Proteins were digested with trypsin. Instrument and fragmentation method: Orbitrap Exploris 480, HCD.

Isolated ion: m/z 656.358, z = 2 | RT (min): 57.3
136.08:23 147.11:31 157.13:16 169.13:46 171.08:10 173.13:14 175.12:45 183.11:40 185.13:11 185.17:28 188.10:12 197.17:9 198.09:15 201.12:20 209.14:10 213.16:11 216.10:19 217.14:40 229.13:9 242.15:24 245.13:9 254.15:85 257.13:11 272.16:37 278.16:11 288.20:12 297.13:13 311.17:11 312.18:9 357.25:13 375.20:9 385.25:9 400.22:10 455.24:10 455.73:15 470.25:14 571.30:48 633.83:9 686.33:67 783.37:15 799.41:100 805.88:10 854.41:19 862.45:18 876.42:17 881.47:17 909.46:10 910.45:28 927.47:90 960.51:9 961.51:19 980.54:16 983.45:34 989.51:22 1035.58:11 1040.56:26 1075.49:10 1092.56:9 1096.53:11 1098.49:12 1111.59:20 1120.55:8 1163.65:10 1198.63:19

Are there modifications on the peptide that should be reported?
No, nothing to report.

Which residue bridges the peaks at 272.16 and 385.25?
Taking the difference yields 113.09, in agreement with leucine or isoleucine (L/I), residue mass 113.08.

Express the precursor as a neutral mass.
M = (m/z − 1.00728) × 2 = 1310.701 Da.

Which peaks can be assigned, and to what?
y1: 175.12
y2: 312.18
y4: 470.25
y5: 571.30
y6: 686.33
y7: 799.41
y8: 927.47
y9: 1040.56
y10: 1111.59
y11: 1198.63
b2: 201.12
b3: 272.16
b4: 385.25
y8-H2O: 909.46
y8-NH3: 910.45
y8-H2O++: 455.24
y8-NH3++: 455.73
b2-H2O: 183.11
b3-H2O: 254.15
a2: 173.13
a4: 357.25
internal AL-CO: 157.13
internal AL: 185.13
internal LQ: 242.15
internal SALQ: 400.22

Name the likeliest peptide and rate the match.
ISALQLDTSAHR
Chance of being right: 99%

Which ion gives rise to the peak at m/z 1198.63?
The identity of the m/z 1198.63 peak is y11: the last 11 residues (SALQLDTSAHR), charge 1+.

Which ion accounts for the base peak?
The ion y7 accounts for m/z 799.41: the last 7 residues (LDTSAHR), charge 1+.

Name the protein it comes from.
Vitellogenin (VG, Q27309), residues 144 to 155; it is shared, with other genes numbering 1.

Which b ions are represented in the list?
b2, b3 and b4.